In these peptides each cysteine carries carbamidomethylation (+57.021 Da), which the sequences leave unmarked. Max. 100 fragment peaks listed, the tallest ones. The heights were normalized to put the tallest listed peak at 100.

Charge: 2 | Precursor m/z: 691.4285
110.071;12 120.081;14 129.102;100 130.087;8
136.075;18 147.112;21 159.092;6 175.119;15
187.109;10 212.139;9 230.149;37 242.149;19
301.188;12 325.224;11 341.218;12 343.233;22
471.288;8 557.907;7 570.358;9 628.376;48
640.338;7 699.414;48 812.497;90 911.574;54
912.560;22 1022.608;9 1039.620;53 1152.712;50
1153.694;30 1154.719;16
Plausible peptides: {"TKLQVLAPIVSGR": "almost certain"}
Mods: none
Formula: C62H112N18O17
Theoretical neutral mass: 1380.8453 Da
Backbone bonds with an ion: 7 of 12
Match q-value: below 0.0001
Protein's organism: Bacillus atrophaeus
Precursor neutral mass: 1380.842 Da
Order taken from the database: T1-K2, P8-G12
Peak labels: 812.497: y8, 1039.620: y10, 1152.712: y11, 699.414: y7, 628.376: y6, 230.149: b2, 343.233: b3, 242.149: internal-LQ, 175.119: y1, 341.218: internal-LQV, 325.224: b3-18, 187.109: internal-VS, 570.358: b5, 212.139: b2-18, 471.288: b4

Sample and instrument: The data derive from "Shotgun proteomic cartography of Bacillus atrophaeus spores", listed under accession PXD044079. Sample species: Bacillus atrophaeus ATCC 9372. Conditions of this sample: strain: ATCC 9372; material: spores; extract: SDS-PAGE single band, trypsin digest. Proteins were proteolysed with trypsin. Instrument of acquisition: Q Exactive HF.